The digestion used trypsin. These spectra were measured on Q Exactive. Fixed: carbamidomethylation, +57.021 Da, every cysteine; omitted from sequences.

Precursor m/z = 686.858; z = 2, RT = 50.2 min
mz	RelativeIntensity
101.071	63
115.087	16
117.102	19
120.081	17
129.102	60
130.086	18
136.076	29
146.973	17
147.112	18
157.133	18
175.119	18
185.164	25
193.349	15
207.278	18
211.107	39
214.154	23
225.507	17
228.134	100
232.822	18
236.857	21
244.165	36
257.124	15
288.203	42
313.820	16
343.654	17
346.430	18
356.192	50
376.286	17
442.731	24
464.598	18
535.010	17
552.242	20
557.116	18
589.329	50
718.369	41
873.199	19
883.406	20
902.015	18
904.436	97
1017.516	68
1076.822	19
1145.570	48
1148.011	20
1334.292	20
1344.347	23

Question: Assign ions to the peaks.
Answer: y1 +R 175.119; y2 +L 288.203; y5 +ATE 589.329; y6 +E 718.369; y8 +GE 904.436; y9 +L 1017.516; y10 +Q 1145.570; b2 +VQ 228.134; b3 +Q 356.192; b2-NH3 211.107; QQ internal 257.124; Imm-Q 101.071

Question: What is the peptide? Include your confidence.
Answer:
* VQQLGEEATELR [confident]

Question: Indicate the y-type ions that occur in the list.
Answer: y1, y2, y5, y6, y8, y9 and y10.

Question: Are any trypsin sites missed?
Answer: No site was missed.

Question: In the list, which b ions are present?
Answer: b2 and b3.

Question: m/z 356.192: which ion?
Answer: The peak at m/z 356.192 belongs to b3, i.e. the first 3 residues (VQQ), charge 1+.